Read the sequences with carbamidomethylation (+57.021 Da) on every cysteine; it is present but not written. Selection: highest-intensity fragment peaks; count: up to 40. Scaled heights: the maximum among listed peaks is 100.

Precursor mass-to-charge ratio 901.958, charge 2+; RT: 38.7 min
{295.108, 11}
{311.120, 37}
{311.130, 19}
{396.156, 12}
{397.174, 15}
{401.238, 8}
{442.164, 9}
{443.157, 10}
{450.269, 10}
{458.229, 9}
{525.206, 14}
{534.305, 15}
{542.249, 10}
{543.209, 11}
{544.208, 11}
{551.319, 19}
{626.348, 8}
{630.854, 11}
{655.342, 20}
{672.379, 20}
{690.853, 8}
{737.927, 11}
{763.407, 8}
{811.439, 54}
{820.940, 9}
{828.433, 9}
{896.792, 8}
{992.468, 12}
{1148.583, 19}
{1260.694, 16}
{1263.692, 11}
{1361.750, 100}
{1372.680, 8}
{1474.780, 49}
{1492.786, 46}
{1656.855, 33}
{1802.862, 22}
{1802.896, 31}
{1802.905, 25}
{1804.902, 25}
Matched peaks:
| m/z | ion |
|---|---|
| 295.108 | internal MY |
| 311.120 | y2 |
| 396.156 | internal TMY |
| 397.174 | b4-NH3 |
| 442.164 | y3 |
| 450.269 | internal PGPVV |
| 525.206 | y4-H2O |
| 542.249 | b5 |
| 543.209 | y4 |
| 551.319 | internal PGPVVT |
| 630.854 | b12++ |
| 655.342 | b6 |
| 672.379 | b13-H2O++ |
| 811.439 | b7 |
| 828.433 | b15++ |
| 992.468 | y9 |
| 1148.583 | y10 |
| 1260.694 | b12 |
| 1361.750 | b13 |
| 1372.680 | y12-NH3 |
| 1474.780 | b14-H2O |
| 1492.786 | b14 |
| 1802.905 | precursor |
Plausible peptides: {"GQIDQIRPGPVVTMYE": "90%"}
Modified residues: none | Chemical formula: C79H127N21O25S | Calculated monoisotopic mass: 1801.9033 Da | Intensity explained: 69% | Bond coverage: 7 of 15 | Protein: DNA translocase FtsK (ftsK, Q9A262) | Position in protein: 362-377

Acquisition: Derived from Caulobacter vibrioides NA1000. Sample conditions: strain: NA1000; medium: PYE. enzyme=trypsin. The mass spectrometer was timsTOF Pro.